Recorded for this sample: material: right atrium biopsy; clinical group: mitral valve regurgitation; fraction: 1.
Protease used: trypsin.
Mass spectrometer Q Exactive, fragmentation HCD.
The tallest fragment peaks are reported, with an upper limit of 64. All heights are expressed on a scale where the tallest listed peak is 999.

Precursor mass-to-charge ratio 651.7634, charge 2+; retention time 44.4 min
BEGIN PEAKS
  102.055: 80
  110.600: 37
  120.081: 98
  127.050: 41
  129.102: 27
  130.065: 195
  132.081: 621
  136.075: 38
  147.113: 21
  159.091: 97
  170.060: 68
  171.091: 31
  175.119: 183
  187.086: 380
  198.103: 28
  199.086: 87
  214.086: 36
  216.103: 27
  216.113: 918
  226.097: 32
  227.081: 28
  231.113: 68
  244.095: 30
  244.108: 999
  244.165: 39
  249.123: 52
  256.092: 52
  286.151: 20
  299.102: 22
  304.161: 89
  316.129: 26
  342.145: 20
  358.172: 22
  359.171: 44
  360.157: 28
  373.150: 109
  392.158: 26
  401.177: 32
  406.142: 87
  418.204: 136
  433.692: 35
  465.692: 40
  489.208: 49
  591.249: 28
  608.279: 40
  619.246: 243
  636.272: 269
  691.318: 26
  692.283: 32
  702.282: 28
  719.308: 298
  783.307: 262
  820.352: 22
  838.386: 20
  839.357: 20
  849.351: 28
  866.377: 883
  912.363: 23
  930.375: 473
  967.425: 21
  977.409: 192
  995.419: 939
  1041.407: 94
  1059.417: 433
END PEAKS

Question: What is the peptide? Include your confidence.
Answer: {"GWEFM[Oxidation]W[Dioxidation]NER": 0.90}

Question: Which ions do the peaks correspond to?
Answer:
ion	m/z
y1	175.119
y2	304.161
y3	418.204
y4	636.272
y5	783.307
y5(2+)	392.158
y6	930.375
y6(2+)	465.692
y7	1059.417
b2	244.108
b3	373.150
y2-18	286.151
y3-17	401.177
y4-17	619.246
y5-64	719.308
y5-64(2+)	360.157
y6-64	866.377
y6-18	912.363
y6-64(2+)	433.692
y7-64	995.419
y7-18	1041.407
b2-18	226.097
a2	216.113
internal WE	316.129
imm. E	102.055
imm. F	120.081
imm. W	159.091

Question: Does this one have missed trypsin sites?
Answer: None present.